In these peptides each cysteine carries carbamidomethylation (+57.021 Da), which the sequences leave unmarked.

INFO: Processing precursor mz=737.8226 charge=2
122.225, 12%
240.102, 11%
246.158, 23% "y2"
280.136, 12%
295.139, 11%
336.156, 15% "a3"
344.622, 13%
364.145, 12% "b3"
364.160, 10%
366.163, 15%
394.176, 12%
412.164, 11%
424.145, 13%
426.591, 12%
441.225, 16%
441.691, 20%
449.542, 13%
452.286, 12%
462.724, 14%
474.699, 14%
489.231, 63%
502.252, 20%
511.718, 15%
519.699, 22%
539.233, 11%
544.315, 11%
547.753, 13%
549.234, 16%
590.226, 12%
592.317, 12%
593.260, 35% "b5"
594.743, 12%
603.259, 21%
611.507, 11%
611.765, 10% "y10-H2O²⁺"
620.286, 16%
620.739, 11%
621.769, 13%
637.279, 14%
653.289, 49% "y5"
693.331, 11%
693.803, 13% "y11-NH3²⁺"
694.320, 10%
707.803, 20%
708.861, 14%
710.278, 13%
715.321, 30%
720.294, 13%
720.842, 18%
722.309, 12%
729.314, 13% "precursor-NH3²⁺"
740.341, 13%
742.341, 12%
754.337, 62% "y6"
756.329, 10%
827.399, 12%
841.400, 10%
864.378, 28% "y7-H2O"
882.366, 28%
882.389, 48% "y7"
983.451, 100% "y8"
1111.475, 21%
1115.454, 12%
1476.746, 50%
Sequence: AYEQTQTYQ(deam)DAR (strong, 95%)
PTMs: deamidation on Q9 | Error: -4.4 ppm | Backbone bonds with an ion: 6 of 11 | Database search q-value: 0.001 | Protein's organism: Caulobacter vibrioides | Precursor neutral mass: 1473.631 Da | Order not fixed by the main ion series: A1-E3, Y8-D10, A11-R12

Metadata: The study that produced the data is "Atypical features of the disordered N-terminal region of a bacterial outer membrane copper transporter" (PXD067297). The sample derives from Caulobacter vibrioides NA1000. Recorded for this sample: strain: NA1000; medium: PYE. Protein digestion was performed with trypsin. The mass spectrometer used for acquisition was timsTOF Pro.